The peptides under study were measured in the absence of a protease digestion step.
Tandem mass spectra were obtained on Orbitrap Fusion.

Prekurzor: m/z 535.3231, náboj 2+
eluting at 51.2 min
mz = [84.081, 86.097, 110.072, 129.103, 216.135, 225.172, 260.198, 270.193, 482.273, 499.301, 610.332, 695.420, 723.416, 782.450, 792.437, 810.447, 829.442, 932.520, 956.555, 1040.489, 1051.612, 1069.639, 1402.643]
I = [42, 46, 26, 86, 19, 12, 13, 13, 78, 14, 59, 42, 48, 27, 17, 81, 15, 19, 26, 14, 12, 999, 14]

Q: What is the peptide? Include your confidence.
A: RLPDQLSKL
Confidence: 0.99

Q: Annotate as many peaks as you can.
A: 1069.64 = p, 810.45 = b7, 482.27 = b4, 610.33 = b5, 723.42 = b6, 86.10 = immonium L/I, 84.08 = immonium K-NH3, 695.42 = a6, 782.45 = a7, 792.44 = b7-H2O, 260.20 = y2, 270.19 = b2

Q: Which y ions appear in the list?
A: y2.

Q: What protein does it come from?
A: Rap guanine nucleotide exchange factor 2 (RAPGEF2, Q9Y4G8), residues 667 to 675.

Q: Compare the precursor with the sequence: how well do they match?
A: Computed m/z 535.3218, giving +2.3 ppm error.